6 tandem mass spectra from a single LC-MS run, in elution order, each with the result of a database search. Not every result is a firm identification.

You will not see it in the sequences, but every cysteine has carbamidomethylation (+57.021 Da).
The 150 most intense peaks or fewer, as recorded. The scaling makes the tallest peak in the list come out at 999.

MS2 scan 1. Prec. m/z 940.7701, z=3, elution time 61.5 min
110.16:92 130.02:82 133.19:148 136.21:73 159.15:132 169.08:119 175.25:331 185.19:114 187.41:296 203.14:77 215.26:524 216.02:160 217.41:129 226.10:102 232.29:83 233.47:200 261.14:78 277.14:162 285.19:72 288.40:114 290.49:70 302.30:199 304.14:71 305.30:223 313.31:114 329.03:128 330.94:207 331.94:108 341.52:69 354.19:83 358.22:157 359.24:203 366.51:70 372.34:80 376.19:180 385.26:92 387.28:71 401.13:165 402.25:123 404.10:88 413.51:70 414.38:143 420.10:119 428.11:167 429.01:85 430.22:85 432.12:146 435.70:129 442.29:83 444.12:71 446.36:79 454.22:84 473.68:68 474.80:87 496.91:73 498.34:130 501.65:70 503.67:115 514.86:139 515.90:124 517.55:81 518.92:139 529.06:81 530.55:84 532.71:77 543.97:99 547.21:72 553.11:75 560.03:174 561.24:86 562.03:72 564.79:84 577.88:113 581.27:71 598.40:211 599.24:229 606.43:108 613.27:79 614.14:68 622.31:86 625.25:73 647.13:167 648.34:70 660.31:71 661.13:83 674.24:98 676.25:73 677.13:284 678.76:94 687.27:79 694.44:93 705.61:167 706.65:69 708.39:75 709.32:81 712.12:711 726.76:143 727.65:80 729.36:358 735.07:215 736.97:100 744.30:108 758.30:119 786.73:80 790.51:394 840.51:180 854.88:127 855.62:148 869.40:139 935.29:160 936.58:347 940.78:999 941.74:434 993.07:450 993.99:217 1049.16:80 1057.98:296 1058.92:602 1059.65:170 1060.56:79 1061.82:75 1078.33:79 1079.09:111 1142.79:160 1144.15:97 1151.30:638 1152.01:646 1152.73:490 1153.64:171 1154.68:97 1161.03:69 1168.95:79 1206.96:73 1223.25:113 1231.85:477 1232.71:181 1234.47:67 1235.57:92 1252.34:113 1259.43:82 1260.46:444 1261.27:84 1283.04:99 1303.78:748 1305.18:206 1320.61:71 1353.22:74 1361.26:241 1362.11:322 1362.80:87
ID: VDSGCWMLYERPN(deam)YQGHQYFLR
How sure: 0.55
Alternatives: VDSGCWMLYERPNYQ(deam)GHQYFLR 0.30
The doubt is over which residue is modified.
Neutral mass: 2819.288 Da
Matched peaks (first sequence): 110.16 imm(H), 136.21 imm(Y), 159.15 imm(W), 175.25 y1, 215.26 b2, 288.40 y2, 359.24 b4, 598.40 y4, 687.27 b6-18, 712.12 y11(2+), 790.51 y12(2+), 854.88 y13(2+), 936.58 y14(2+), 993.07 y15(2+), 1058.92 y16(2+), 1152.01 y17(2+), 1231.85 y18(2+), 1260.46 y19(2+), 1303.78 y20(2+), 1361.26 y21(2+)

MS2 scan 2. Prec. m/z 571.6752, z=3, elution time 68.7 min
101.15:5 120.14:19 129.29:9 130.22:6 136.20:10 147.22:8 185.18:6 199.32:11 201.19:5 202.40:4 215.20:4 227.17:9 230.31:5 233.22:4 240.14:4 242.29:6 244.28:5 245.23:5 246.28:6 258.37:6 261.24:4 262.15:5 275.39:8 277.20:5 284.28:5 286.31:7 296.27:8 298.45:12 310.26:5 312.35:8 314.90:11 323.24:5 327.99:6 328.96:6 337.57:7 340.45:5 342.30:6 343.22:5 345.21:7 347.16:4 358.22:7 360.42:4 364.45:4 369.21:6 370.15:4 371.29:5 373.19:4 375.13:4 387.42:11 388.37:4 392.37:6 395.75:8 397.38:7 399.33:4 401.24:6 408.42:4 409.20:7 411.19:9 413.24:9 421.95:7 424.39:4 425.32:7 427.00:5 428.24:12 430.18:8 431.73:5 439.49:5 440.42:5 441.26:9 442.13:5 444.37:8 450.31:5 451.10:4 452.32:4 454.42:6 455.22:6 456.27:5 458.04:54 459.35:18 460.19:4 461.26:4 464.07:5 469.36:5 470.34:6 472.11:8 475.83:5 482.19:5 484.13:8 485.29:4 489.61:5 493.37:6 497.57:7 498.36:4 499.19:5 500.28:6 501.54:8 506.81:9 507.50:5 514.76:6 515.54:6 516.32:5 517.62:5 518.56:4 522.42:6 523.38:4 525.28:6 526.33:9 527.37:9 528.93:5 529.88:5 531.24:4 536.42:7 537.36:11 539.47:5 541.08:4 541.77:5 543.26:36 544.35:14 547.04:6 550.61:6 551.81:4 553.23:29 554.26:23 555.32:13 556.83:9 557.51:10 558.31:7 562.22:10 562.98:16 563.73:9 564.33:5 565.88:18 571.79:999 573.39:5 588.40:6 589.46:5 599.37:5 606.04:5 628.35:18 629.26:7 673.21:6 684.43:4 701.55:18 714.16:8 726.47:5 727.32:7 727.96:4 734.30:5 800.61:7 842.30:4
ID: RAKAGVQSGTN(deam)ALLVVK
How sure: 0.65
Alternatives: RAKAGVQ(deam)SGTNALLVVK 0.10
The doubt is over which residue is modified.
Neutral mass: 1712.004 Da
Matched peaks (first sequence): 147.22 y1, 246.28 y2, 345.21 y3, 536.42 b11(2+), 562.98 b12-18(2+), 628.35 b13(2+)

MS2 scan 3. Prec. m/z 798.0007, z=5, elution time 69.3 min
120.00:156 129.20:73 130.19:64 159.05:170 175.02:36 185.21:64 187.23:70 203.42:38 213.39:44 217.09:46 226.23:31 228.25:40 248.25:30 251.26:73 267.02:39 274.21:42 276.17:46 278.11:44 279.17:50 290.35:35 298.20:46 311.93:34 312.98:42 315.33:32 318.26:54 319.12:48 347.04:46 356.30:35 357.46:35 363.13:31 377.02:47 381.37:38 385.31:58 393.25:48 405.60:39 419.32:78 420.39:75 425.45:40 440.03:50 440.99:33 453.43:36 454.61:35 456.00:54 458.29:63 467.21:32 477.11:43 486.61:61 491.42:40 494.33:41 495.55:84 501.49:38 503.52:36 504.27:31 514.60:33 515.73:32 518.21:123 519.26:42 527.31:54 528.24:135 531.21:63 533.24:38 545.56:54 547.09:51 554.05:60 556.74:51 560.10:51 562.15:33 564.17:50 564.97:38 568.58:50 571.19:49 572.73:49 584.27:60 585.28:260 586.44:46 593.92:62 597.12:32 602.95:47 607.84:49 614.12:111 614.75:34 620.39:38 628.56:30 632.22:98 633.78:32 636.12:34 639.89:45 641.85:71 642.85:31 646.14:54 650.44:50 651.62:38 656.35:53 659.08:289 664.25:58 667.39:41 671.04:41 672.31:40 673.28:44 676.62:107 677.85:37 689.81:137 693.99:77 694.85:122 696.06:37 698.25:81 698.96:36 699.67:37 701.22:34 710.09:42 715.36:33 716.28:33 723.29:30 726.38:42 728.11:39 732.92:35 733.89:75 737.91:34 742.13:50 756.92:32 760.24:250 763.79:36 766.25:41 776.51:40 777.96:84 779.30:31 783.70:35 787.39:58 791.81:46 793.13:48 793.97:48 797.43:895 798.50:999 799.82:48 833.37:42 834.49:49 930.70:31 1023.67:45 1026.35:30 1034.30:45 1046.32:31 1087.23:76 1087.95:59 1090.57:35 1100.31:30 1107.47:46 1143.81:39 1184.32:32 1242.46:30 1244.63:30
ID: unidentified
Neutral mass: 3984.967 Da

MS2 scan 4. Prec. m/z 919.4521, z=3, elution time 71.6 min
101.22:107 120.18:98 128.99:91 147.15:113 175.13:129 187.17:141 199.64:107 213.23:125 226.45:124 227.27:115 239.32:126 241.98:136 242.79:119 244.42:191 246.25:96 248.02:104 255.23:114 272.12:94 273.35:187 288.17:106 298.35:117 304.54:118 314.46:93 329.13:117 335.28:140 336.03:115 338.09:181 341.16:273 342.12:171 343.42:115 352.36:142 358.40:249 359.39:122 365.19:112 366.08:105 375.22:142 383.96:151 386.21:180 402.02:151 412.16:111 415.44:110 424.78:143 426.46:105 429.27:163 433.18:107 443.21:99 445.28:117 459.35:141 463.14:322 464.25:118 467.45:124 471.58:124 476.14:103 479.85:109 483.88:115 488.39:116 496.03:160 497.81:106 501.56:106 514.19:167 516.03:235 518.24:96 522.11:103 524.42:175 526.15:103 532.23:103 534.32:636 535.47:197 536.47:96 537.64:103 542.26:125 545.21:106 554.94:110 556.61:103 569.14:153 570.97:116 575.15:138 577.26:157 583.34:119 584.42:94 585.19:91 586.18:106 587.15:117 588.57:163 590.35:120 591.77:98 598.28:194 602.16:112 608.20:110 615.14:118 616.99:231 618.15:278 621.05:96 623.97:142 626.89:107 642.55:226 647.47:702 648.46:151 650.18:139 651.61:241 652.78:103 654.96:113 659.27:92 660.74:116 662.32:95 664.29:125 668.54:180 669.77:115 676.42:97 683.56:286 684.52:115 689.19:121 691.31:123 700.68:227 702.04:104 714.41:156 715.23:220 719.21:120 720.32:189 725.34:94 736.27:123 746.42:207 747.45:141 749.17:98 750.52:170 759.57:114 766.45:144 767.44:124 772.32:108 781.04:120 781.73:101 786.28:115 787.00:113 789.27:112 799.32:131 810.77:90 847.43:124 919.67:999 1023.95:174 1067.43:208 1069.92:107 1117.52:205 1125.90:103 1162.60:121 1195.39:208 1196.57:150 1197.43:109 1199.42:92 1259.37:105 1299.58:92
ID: LPNTCNFSIQGSQLQGYTVLAQCR as its M+1 isotope
How sure: 0.85
Alternatives: LPN(deam)TCNFSIQGSQLQGYTVLAQCR 0.05
The 1 Da shift has two readings: isotope or deamidation.
Chemical formula: C117H187N35O38S2
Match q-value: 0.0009
Organism: Mus musculus
Neutral mass: 2755.334 Da (M+1 peak)
Stretches of unproven order: L1-C5, N6-G11, S12-L14, G16-T18
Matched peaks (first sequence): 120.18 imm(F), 175.13 y1, 335.28 y2, 463.14 y3, 464.25 y3 M+1, 534.32 y4, 535.47 y4 M+1, 586.18 b5, 616.99 b11(2+), 647.47 y5, 648.46 y5 M+1, 651.61 b12-18(2+), 715.23 b13-18(2+), 746.42 y6, 781.04 b14(2+), 847.43 y7 or b7, 1067.43 y9

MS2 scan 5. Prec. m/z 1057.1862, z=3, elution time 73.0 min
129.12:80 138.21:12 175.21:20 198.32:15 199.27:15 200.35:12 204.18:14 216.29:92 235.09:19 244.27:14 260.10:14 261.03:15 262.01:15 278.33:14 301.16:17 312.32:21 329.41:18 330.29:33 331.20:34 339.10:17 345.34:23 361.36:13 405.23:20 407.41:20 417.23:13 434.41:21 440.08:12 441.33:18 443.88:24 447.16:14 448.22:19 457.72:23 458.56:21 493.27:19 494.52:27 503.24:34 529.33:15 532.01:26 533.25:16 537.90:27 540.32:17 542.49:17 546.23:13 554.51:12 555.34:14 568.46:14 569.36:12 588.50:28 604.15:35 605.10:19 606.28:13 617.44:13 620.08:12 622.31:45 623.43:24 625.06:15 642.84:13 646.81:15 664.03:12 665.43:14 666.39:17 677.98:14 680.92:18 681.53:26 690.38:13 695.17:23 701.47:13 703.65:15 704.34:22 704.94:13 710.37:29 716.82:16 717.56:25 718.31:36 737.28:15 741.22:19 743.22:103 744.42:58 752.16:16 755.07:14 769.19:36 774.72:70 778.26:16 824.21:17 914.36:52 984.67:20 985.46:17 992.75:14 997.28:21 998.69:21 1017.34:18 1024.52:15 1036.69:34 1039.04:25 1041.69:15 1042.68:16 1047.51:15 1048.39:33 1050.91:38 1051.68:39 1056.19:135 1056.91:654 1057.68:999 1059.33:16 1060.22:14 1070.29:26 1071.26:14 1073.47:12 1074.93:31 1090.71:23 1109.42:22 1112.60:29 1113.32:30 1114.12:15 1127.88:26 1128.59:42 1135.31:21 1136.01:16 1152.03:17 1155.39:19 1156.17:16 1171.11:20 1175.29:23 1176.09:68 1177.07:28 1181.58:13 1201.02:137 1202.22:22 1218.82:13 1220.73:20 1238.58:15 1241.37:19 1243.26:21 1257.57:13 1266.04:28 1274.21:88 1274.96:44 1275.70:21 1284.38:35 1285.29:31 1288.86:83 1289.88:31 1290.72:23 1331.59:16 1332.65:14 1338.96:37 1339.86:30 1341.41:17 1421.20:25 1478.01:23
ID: SKNYEFMWN(deam)PHLGYILTCPSNLGTGLR
How sure: 0.80
Alternatives: SKNYEFMWNPHLGYILTCPSNLGTGLR as its M+1 isotope 0.05
The 1 Da shift has two readings: isotope or deamidation.
Organism: Mus musculus
Neutral mass: 3168.537 Da
Matched peaks (first sequence): 175.21 y1, 216.29 b2, 345.34 y3, 493.27 b4, 503.24 y5, 622.31 b5, 623.43 b5 M+1, 701.47 y13(2+), 769.19 b6, 774.72 b12(2+), 914.36 y9, 1042.68 y19(2+), 1128.59 b18(2+), 1201.02 y21(2+), 1220.73 b20(2+), 1288.86 y12, 1289.88 y12 M+1

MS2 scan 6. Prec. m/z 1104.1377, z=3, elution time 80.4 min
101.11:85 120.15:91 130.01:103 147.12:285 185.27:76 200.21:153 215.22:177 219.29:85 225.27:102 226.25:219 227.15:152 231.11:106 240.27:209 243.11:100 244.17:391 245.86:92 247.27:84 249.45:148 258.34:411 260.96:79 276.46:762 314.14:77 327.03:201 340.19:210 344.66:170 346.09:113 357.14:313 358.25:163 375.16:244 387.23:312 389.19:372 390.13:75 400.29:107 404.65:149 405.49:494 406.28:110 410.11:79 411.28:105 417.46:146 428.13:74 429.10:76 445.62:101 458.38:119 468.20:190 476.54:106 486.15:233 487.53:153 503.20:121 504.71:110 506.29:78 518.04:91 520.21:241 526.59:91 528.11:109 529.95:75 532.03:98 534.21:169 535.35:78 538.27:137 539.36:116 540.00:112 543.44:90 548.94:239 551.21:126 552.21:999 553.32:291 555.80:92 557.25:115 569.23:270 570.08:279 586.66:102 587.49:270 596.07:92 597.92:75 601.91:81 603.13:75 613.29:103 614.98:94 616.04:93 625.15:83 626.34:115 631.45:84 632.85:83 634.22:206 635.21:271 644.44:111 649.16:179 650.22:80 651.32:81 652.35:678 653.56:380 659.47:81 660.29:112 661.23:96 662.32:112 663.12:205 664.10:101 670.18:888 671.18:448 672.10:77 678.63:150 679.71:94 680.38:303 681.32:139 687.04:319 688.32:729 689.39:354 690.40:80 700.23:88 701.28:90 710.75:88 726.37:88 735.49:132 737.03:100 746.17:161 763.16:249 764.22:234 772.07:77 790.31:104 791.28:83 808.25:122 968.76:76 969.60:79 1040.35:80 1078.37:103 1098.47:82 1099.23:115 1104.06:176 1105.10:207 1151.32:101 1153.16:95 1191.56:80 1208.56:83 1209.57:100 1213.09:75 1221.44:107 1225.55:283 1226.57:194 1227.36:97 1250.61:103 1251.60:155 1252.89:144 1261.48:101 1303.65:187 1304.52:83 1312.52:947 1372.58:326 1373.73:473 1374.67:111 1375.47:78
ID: ELDQTTPQYMENMEQVFEQCQQFEEK as its M+1 isotope
How sure: 0.30
Alternatives: ELDQTTPQYMEN(deam)MEQVFEQCQQFEEK 0.20; ELDQTTPQYMENMEQ(deam)VFEQCQQFEEK 0.15; ELDQTTPQ(deam)YMENMEQVFEQCQQFEEK 0.10
Neutral mass: 3309.391 Da (M+1 peak)
Matched peaks (first sequence): 120.15 imm(F), 147.12 y1, 243.11 b2, 340.19 b3-18, 387.23 y3-18, 468.20 b4-18, 552.21 y4, 553.32 y4 M+1, 662.32 y5-18, 680.38 y5, 681.32 y5 M+1, 687.04 y10(2+), 688.32 b6, 689.39 b6 M+1, 969.60 b16(2+), 1208.56 y9-17, 1225.55 y9, 1226.57 y9 M+1, 1251.60 b20(2+), 1372.58 y10

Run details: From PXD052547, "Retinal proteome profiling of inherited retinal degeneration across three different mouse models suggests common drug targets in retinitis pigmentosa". Biological source: Mus musculus. Experimental condition: material: retina; genotype: RhoP23H/WT heterozygous; health: retinitis pigmentosa model (autosomal dominant). The peptides come from proteins digested with trypsin. The fragmentation method was HCD, and the measurements were made on Orbitrap Fusion Lumos. The fragment scans are low resolution (about ±0.5 m/z).